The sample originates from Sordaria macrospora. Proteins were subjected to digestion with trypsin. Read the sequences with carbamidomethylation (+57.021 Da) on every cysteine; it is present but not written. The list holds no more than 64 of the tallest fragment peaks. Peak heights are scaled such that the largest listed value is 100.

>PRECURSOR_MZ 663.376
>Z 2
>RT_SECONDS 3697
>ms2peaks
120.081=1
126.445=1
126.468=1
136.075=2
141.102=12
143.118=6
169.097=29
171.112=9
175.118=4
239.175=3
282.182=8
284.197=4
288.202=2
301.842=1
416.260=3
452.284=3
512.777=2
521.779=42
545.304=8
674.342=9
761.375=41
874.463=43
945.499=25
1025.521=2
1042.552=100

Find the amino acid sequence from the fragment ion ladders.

A precursor at m/z 663.376 with charge 2+ means a neutral mass of 1324.737 Da.

y ladder, starting at 19.018 for water plus a proton, read from the C-terminus:
y1 175.118: +156.100 = R
y2 288.202: +113.084 = L/I
y3 416.260: +128.058 = Q
y4 545.304: +129.044 = E
y5 674.342: +129.038 = E
y6 761.375: +87.033 = S
y7 874.463: +113.088 = L/I
y8 945.499: +71.036 = A
y9 1042.552: +97.053 = P
From the last y ion to the intact peptide (MH+): 283.19 = a gap that this step does not resolve

The b series goes from the N-terminus, and its starting value is a proton (1.007):
b2 171.112: +170.105 = a mass that would fit A + V, or G + L/I
b3 284.197: +113.085 = L/I
b5 452.284: +168.087 = a mass that would fit A + P

These steps get as far as <gap 170.105>LPALSEEQLR, leaving the gaps open. L = Leu or Ile.

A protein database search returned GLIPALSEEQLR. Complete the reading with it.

Gap 170.105 -> GL (170.106)
The whole peptide comes to 1324.735 Da, against 1324.737 measured.

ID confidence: 0.99
Ion assignments: 175.118 y1, 288.202 y2, 416.260 y3, 545.304 y4, 674.342 y5, 761.375 y6, 874.463 y7, 945.499 y8, 1042.552 y9, 521.779 y9++, 171.112 b2, 284.197 b3, 452.284 b5, 1025.521 y9-NH3, 512.777 y9-H2O++, 143.118 a2, 141.102 internal PA-CO, 169.097 internal PA, 282.182 internal IPA